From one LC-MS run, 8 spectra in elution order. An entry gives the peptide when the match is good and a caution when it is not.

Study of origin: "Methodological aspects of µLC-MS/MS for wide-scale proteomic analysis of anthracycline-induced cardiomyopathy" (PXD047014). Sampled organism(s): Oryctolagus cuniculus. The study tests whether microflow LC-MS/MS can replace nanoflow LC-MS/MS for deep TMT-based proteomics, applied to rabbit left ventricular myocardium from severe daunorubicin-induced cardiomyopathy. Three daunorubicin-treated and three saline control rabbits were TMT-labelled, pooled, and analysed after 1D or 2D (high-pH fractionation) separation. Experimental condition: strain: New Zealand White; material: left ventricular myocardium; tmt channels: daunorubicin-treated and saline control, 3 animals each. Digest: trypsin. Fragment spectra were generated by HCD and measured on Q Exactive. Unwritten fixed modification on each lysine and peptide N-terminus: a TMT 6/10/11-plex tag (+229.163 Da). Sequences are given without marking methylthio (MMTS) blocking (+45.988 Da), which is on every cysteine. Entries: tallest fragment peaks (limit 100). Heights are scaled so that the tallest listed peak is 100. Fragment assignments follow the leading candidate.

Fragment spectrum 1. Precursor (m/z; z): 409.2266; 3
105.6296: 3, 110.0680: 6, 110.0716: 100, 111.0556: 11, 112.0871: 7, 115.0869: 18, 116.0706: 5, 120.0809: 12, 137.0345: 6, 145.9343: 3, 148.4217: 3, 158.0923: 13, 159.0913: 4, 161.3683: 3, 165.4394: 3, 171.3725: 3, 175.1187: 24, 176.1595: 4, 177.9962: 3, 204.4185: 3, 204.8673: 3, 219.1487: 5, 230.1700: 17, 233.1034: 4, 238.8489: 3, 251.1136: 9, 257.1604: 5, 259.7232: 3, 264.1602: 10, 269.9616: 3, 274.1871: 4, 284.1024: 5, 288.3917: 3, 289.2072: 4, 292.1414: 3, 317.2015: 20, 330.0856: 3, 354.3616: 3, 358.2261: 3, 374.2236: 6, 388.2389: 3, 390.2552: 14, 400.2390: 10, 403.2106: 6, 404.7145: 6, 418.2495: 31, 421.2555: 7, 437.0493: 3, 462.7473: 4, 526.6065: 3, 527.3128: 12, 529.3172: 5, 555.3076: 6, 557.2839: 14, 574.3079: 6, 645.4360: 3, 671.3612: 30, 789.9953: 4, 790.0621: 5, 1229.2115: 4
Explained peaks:
  175.1187 y1
  274.1871 y2
  421.2555 y3
  574.3079 y4
  671.3612 y5
  404.7145 y6^2+
  317.2015 b1
  418.2495 b2
  555.3076 b3
  403.2106 b5^2+
  158.0923 y1-NH3
  257.1604 y2-NH3
  557.2839 y4-NH3
  400.2390 b2-H2O
  289.2072 a1
  390.2552 a2
  527.3128 a3
  251.1136 internal-PH[Oxidation]
  110.0716 imm. H
  112.0871 imm. R-NH3
  120.0809 imm. F
  230.1700 tag ion
Sequence: STHPH[Oxidation]FVR, favoured

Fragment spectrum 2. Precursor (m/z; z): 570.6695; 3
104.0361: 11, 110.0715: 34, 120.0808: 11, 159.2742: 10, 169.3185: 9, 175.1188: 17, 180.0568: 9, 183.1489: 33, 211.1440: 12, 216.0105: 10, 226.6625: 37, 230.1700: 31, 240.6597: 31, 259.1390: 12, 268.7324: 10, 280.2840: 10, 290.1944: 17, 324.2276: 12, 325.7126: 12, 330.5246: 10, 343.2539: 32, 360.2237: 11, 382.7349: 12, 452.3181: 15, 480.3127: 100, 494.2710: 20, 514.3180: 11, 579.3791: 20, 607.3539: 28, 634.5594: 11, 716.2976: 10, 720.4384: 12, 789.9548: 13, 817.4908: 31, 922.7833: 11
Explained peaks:
  175.1188 y1
  494.2710 y4
  607.3539 y5
  720.4384 y6
  817.4908 y7
  343.2539 b1
  480.3127 b2
  240.6597 b2^2+
  579.3791 b3
  290.1944 b3^2+
  325.7126 b4^2+
  382.7349 b5^2+
  259.1390 y2-NH3
  452.3181 a2
  183.1489 internal-PI-CO
  211.1440 internal-PI
  324.2276 internal-PIL
  110.0715 imm. H
  120.0808 imm. F
  230.1700 tag ion
Sequence: LHVANEPILAFTR, secure

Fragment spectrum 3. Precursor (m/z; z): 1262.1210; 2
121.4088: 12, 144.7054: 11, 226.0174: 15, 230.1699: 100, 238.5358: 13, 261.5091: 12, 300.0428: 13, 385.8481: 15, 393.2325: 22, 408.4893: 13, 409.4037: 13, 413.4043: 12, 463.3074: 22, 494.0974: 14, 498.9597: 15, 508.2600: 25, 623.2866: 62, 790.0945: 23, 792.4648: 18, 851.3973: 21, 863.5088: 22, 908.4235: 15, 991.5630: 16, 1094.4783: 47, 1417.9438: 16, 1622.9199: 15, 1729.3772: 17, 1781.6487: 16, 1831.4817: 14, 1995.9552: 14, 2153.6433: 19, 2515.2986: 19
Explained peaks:
  463.3074 y2
  792.4648 y5
  863.5088 y6
  991.5630 y7
  393.2325 b1
  508.2600 b2
  623.2866 b3
  851.3973 b5
  908.4235 b6
  1094.4783 b8
  230.1699 tag ion
Sequence: YDDVEGAN[Deamidated]YFQQASELSK, probable

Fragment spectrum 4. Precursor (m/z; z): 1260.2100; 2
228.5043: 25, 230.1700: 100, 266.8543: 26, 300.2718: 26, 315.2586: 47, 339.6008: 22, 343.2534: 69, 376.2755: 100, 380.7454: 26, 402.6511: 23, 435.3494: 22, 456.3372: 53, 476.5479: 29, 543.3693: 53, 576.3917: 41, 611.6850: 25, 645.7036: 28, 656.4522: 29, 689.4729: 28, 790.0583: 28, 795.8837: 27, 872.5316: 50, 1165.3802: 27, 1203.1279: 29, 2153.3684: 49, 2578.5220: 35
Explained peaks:
  376.2755 y1
  576.3917 y3
  689.4729 y4
  343.2534 b1
  456.3372 b2
  543.3693 b3
  656.4522 b4
  872.5316 b6
  315.2586 a1
  230.1700 tag ion
Sequence: LISLTDEQALSGNEELTVK as its M+1 isotope, probable

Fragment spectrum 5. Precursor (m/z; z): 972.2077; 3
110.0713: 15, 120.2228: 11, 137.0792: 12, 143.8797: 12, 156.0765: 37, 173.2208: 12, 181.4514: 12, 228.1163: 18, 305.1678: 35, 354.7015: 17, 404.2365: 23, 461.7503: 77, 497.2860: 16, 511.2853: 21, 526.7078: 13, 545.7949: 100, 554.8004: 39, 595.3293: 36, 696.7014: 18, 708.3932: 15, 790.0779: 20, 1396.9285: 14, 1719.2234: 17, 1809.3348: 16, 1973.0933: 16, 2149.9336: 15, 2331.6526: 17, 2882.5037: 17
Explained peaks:
  156.0765 y1
  305.1678 b3^2+
  708.3932 b4
  354.7015 b4^2+
  404.2365 b5^2+
  461.7503 b6^2+
  511.2853 b7^2+
  554.8004 b8^2+
  545.7949 b8-H2O^2+
  595.3293 b9-H2O^2+
  110.0713 imm. H
Sequence: QNHVVDVSVAVSTPAGLITPIVFNAH, probable

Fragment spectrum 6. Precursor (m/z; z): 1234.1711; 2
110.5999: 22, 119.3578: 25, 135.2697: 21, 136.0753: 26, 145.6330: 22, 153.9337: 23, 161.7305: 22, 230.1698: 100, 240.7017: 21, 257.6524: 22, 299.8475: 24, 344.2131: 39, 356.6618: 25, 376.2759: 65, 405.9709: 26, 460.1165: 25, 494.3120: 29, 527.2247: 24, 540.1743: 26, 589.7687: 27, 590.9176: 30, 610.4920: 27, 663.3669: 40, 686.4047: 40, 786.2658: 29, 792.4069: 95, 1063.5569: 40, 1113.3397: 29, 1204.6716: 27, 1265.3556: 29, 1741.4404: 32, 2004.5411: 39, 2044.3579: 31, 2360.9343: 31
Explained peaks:
  376.2759 y1
  686.4047 y3
  344.2131 b1
  663.3669 b4
  792.4069 b5
  1063.5569 b8
  136.0753 imm. Y
  230.1698 tag ion
Sequence: NTFAEITGLSPGVTYYFK as its M+1 isotope, probable

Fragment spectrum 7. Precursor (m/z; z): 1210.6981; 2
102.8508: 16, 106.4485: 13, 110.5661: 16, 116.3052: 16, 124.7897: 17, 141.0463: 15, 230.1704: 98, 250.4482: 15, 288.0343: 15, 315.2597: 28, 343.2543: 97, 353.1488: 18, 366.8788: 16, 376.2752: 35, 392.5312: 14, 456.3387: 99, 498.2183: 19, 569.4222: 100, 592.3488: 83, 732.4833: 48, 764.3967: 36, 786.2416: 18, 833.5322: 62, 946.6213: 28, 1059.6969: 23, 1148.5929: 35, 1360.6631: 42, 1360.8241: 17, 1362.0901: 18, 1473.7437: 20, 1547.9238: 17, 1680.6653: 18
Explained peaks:
  376.2752 y1
  592.3488 y3
  764.3967 y5
  1148.5929 y9
  1360.6631 y11
  1473.7437 y12
  343.2543 b1
  456.3387 b2
  569.4222 b3
  732.4833 b4
  833.5322 b5
  946.6213 b6
  1059.6969 b7
  315.2597 a1
  498.2183 internal-PDGEV
  230.1704 tag ion
Sequence: LLIYTILPDGEVVGDSEK as its M+1 isotope, secure

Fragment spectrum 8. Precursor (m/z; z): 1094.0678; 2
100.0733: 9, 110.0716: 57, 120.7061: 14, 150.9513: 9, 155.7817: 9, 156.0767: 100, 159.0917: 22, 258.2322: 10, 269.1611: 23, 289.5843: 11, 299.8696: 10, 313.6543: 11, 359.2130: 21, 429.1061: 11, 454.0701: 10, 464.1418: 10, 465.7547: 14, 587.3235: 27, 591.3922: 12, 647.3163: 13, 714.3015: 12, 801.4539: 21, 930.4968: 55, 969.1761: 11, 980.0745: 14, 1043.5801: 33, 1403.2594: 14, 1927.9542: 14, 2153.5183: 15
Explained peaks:
  156.0767 y1
  269.1611 y2
  359.2130 b1
  587.3235 b3
  801.4539 b5
  930.4968 b6
  1043.5801 b7
  110.0716 imm. H
  159.0917 imm. W
Sequence: EVETIELMTTNLEWLH, probable